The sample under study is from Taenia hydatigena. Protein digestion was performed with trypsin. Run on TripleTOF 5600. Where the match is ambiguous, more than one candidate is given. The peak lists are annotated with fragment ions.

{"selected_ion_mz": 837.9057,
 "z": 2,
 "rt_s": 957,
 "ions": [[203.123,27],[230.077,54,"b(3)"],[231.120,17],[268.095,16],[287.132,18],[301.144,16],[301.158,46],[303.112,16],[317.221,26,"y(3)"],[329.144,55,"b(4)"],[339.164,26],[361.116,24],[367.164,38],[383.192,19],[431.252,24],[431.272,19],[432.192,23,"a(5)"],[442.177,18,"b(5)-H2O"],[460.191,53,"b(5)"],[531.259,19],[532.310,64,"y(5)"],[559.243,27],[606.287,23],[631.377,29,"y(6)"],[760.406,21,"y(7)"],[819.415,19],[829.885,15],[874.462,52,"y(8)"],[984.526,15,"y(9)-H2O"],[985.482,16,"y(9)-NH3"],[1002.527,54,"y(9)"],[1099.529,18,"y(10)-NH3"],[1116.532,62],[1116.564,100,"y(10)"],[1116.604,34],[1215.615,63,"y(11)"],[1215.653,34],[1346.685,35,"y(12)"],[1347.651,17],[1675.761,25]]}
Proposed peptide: GGDVMVNQNEVTNAVK [confident]
Formula: C68H115N21O26S
Monoisotopic mass: 1673.8043 Da
Precursor error: -4.4 ppm
Bond coverage: 10 of 15
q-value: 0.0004
Order taken from the database: G1-D3, T12-N13, A14-K16